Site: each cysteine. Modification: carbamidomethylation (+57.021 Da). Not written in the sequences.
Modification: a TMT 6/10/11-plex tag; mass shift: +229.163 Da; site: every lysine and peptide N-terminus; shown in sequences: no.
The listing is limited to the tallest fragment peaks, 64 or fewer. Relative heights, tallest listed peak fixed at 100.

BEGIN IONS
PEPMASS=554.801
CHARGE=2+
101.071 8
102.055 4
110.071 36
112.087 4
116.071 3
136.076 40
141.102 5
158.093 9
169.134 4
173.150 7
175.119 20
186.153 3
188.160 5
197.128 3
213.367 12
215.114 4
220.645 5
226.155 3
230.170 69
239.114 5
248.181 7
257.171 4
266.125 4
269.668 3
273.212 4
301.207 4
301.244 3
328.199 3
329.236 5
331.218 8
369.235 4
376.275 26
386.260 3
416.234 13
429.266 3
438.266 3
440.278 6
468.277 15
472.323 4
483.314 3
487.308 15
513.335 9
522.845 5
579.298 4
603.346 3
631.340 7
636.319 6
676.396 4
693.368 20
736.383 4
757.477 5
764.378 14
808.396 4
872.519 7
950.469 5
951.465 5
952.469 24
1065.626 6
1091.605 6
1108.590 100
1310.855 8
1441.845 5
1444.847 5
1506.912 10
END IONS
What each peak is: 101.07 imm. Q | 112.09 imm. R-NH3 | 136.08 imm. Y | 158.09 y1-NH3 | 175.12 y1 | 215.11 y2-NH3 | 230.17 cleaved tag | 273.21 a1 | 301.21 b1 | 328.20 y3-NH3 | 416.23 b2 | 579.30 b3 | 636.32 b4 | 693.37 y6 | 736.38 a5 | 764.38 b5 | 808.40 y7 | 1108.59 precursor
Leading candidate: ADYGQLGR
Assignment confidence: 98%
Alternatives: none
Formula: C45[13C]4H78N13[15N]O15
Monoisotopic mass: 1107.5876 Da
Share of listed intensity explained: 50%
Bond coverage: 6 of 7
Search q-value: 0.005
Organism: Homo sapiens
Precursor neutral mass: 1107.587 Da

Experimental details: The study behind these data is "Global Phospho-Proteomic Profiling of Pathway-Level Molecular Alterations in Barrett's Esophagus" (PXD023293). The sample comes from Homo sapiens. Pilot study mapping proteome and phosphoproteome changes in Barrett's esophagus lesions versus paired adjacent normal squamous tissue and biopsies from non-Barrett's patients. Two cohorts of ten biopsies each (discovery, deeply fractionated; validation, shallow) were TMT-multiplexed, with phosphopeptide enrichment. Recorded for this sample: material: esophageal biopsy; multiplexed: Barrett's esophagus, paired adjacent normal and non-Barrett's control biopsies. Proteolysis was carried out with trypsin. The spectra were recorded on Q Exactive HF-X. The software merged each recognised isotope cluster into one peak at charge 1.